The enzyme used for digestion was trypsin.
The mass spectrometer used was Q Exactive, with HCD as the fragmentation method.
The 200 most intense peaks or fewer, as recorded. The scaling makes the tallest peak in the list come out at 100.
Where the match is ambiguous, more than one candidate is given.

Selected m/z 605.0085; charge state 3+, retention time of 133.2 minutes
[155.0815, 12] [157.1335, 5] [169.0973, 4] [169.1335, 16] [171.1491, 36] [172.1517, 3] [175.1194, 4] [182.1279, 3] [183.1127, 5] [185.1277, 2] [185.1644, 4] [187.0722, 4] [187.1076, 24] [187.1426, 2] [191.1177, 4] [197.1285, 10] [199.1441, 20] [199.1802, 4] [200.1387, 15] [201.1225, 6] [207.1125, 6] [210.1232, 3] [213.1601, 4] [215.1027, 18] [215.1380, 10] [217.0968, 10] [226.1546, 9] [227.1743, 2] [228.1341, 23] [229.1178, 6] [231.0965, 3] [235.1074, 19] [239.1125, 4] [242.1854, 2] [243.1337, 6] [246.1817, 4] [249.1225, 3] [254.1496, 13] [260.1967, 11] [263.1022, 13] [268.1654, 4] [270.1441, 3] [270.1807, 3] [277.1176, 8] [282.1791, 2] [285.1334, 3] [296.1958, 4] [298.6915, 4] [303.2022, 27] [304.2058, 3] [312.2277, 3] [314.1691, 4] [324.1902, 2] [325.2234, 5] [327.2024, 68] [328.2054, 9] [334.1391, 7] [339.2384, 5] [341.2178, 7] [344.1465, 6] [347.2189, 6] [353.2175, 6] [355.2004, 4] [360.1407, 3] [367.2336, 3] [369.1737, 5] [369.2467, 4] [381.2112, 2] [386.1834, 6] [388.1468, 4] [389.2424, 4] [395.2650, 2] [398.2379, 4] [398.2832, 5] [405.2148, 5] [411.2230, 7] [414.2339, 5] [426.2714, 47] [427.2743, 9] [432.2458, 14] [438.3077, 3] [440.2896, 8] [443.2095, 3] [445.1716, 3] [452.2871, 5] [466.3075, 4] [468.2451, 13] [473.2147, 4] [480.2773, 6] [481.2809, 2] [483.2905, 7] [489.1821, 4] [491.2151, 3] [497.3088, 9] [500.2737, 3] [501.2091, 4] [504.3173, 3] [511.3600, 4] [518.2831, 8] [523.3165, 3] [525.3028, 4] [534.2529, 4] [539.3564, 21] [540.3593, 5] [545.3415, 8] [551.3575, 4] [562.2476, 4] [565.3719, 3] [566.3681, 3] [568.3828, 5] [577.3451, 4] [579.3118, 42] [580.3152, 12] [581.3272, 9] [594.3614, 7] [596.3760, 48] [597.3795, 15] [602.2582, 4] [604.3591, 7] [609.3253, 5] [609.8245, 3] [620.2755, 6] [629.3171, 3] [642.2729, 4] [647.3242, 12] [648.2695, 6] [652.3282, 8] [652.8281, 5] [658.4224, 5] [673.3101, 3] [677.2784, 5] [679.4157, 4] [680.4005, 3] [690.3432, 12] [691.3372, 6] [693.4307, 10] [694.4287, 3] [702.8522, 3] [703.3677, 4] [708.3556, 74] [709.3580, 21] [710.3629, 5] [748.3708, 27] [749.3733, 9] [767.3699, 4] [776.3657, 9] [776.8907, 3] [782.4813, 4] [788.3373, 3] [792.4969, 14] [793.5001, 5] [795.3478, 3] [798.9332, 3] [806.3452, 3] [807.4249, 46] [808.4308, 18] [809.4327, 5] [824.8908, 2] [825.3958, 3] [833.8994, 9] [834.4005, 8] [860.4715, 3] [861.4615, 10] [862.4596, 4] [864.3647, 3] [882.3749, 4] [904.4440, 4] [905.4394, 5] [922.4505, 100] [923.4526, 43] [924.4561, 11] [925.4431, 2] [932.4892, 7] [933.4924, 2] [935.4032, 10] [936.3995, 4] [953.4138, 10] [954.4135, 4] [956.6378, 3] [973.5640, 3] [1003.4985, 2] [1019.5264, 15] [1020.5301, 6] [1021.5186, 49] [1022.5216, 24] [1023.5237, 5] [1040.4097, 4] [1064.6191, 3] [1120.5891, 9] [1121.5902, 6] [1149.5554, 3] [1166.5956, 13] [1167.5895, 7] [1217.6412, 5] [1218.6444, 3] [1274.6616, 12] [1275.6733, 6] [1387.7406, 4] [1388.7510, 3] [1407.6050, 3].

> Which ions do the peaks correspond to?
246.18 y(2) +VK, 303.20 y(3) +G, 432.25 y(4) +E, 579.31 y(5) +F, 708.36 y(6) +E, 807.42 y(7) +V, 922.45 y(8) +D, 1021.52 y(9) +V, 1120.59 y(10) +V, 1217.64 y(11) +P, 609.33 y(11)^2, 1274.66 y(12) +G, 1387.74 y(13) +I, 199.14 b(2) +VV, 327.20 b(3) +Q, 426.27 b(4) +V, 539.36 b(5) +I, 596.38 b(6) +G, 693.43 b(7) +P, 792.50 b(8) +V, 414.23 y(4)-18, 690.34 y(6)-18, 904.44 y(8)-18, 629.32 y(12)-17^2, 798.93 y(15)-18^2, 171.15 a(2), 511.36 a(5), 568.38 a(6), 155.08 internal GP, 169.13 internal PV-28, 185.16 internal VI-28, 187.07 internal EG, 187.11 internal VD-28, 197.13 internal PV, 200.14 internal VQ-28, 201.12 internal VE-28, 213.16 internal VI, 215.10 internal VD, 228.13 internal VQ, 229.12 internal VE, 249.12 internal EF-28, 254.15 internal GPV, 268.17 internal IGP, 270.18 internal VIG, 277.12 internal EF, 296.20 internal PVV, 314.17 internal VVD, 334.14 internal FEG, 341.22 internal QVI, 344.15 internal DVE, 353.22 internal GPVV, 367.23 internal VIGP, 398.24 internal QVIG, 411.22 internal PVVD, 440.29 internal VQVI, 491.22 internal DVEF, 172.15 a(2) iso1, 304.21 y(3) iso1, 328.21 b(3) iso1, 427.27 b(4) iso1, 540.36 b(5) iso1, 580.32 y(5) iso1, 597.38 b(6) iso1, 609.82 y(11)^2 iso1, 694.43 b(7) iso1, 709.36 y(6) iso1, 710.36 y(6) iso2, 793.50 b(8) iso1, 808.43 y(7) iso1, 809.43 y(7) iso2, 923.45 y(8) iso1, 924.46 y(8) iso2, 1022.52 y(9) iso1, 1023.52 y(9) iso2, 1121.59 y(10) iso1, 1218.64 y(11) iso1, 1275.67 y(12) iso1, 1388.75 y(13) iso1

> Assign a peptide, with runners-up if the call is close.
VVQVIGPVVDVEFEGVK [very high]
Probable second peptide in the scan: FDFTHFSALTEEELK, 3+, precursor 605.29. Ions: 260.20 y(2), 263.10 b(2), 389.24 y(3), 518.28 y(4), 647.32 y(5), 748.37 y(6), 795.35 b(6), 861.46 y(7), 882.37 b(7), 932.49 y(8), 953.41 b(8), 1019.53 y(9), 1166.60 y(10)